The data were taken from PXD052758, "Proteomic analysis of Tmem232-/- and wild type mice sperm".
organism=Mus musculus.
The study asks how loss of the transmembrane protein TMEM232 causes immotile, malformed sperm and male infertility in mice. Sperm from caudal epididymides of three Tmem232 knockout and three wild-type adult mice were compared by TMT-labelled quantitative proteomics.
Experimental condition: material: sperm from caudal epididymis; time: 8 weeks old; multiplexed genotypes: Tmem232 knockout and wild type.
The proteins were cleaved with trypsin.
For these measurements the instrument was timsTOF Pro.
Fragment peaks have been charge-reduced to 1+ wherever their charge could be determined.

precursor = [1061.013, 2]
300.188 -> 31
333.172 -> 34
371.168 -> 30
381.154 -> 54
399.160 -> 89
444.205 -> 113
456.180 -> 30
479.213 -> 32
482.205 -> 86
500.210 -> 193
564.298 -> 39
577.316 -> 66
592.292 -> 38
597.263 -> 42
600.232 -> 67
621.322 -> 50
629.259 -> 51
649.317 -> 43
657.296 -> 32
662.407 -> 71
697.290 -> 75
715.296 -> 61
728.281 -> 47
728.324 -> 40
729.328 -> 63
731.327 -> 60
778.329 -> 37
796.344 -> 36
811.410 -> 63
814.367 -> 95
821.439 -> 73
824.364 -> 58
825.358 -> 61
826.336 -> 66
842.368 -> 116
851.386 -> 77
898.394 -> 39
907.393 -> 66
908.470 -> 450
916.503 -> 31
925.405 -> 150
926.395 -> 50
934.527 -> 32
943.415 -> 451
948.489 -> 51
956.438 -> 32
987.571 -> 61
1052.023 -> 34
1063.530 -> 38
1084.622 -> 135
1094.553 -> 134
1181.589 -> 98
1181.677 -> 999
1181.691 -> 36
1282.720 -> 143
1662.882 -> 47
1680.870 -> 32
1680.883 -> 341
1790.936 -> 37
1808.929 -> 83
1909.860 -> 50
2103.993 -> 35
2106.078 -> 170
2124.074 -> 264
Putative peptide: LVSEYGYQSWPSFSTLEK 0.90
Modifications: none | Formula: C99H141N21O31 | Calculated monoisotopic mass: 2120.0102 Da | Intensity explained: 17% | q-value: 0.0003 | Species: Mus musculus | Neutral mass: 2120.011 Da | Order not fixed by the main ion series: L1-S3, E4-Y5, Y7-Q8, S12-F13, S14-K18
Marked peaks: 300.188 [b3], 564.298 [a5], 577.316 [y5], 592.292 [b5], 621.322 [a6], 649.317 [b6], 811.410 [y7], 908.470 [y8], 1052.023 [p-H2O(2+)], 1094.553 [y9], 1181.589 [y10]